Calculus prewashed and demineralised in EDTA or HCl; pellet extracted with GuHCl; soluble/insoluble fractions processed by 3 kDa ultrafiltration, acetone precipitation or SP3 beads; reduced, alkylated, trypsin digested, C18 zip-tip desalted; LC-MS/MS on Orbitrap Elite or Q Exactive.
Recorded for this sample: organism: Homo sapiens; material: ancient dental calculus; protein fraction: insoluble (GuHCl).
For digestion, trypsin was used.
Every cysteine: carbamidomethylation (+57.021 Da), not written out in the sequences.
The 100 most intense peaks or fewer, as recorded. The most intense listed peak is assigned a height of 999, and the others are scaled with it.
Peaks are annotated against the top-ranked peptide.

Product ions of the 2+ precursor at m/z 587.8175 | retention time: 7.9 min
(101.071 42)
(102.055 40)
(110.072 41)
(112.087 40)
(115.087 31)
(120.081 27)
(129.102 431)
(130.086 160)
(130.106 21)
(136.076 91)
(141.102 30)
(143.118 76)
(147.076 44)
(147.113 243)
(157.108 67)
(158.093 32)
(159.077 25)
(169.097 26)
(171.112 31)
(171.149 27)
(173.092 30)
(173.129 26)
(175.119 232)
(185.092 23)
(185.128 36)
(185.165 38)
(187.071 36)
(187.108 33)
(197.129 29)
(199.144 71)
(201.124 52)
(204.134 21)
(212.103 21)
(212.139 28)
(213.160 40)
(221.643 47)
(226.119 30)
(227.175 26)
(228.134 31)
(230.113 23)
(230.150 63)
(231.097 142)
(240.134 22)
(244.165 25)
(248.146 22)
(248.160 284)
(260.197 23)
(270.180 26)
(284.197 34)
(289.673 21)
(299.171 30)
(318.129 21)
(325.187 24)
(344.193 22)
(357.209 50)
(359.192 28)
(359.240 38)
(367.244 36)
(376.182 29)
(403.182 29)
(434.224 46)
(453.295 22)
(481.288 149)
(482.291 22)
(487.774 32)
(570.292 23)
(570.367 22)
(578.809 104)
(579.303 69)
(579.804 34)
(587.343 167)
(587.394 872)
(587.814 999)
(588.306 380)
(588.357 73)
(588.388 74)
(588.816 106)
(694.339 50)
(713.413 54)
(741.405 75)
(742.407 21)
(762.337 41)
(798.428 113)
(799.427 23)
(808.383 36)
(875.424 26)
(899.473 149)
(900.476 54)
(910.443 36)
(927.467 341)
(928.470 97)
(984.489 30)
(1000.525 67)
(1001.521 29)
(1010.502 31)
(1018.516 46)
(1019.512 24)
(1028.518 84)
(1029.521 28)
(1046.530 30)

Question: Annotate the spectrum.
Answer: 147.113 y1 | 248.160 y2 | 434.224 y4 | 694.339 y6 | 808.383 y7 | 1018.516 y9 | 367.244 b3 | 481.288 b4 | 289.673 b5++ | 741.405 b6 | 798.428 b7 | 927.467 b8 | 1028.518 b9 | 129.102 y1-H2O | 130.086 y1-NH3 | 230.150 y2-H2O | 359.192 y3-H2O | 910.443 b8-NH3 | 1010.502 b9-H2O | 453.295 a4 | 713.413 a6 | 899.473 a8 | 1000.525 a9 | 578.809 parent-H2O++ | 579.303 parent-NH3++ | 587.814 parent++ | 159.077 internal-GE-CO | 187.071 internal-GE | 212.103 internal-NP | 228.134 internal-IN | 231.097 internal-ET | 325.187 internal-PIN | 102.055 imm(E) | 112.087 imm(R-NH3) | 136.076 imm(Y) | 130.106 y1-H2O iso1 | 482.291 b4 iso1 | 579.804 parent-NH3++ iso1 | 742.407 b6 iso1 | 799.427 b7 iso1 | 900.476 a8 iso1 | 928.470 b8 iso1 | 1001.521 a9 iso1 | 1019.512 y9 iso1 | 1029.521 b9 iso1

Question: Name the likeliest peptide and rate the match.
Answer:
  RPINPYGETK: 0.99

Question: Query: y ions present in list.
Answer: y1, y2, y4, y6, y7 and y9.

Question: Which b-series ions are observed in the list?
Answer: b3, b4, b5, b6, b7, b8 and b9.

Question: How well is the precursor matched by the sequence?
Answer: Calculated m/z: 587.8144; error: +5.3 ppm.